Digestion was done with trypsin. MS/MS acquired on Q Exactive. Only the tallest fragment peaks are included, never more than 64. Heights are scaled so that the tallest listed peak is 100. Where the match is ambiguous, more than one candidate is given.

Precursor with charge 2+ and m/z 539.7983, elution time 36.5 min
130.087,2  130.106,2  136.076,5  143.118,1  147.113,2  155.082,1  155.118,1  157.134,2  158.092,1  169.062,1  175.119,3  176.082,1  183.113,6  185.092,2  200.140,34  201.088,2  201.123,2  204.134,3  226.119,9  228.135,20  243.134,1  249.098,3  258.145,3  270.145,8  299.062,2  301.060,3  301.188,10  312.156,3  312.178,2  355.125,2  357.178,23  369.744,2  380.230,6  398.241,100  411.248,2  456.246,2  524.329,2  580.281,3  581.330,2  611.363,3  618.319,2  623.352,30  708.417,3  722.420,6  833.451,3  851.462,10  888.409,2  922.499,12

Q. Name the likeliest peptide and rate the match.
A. (+57.02)-VAEVPQPPGK (high)

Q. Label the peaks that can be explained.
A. y4 (398.241); a2 (200.140); y6 (623.352); b3 (357.178); b2 (228.135); y9 (922.499); y8 (851.462); y3 (301.188); internal-PQ (226.119); y7 (722.420); y4-18 (380.230); y2 (204.134); y8-18 (833.451); b4 (456.246); y1 (147.113); y1-17 (130.087); y6(2+) (312.178); internal-AE (201.088); internal-PG (155.082)

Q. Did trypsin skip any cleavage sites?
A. The peptide contains none.

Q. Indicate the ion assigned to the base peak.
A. The signal at m/z 398.241 is annotated y4: the last 4 residues (PPGK), charge 1+.

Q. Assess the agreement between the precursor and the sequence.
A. Calc. m/z 539.7982, error +0.2 ppm.

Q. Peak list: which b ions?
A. b2, b3 and b4.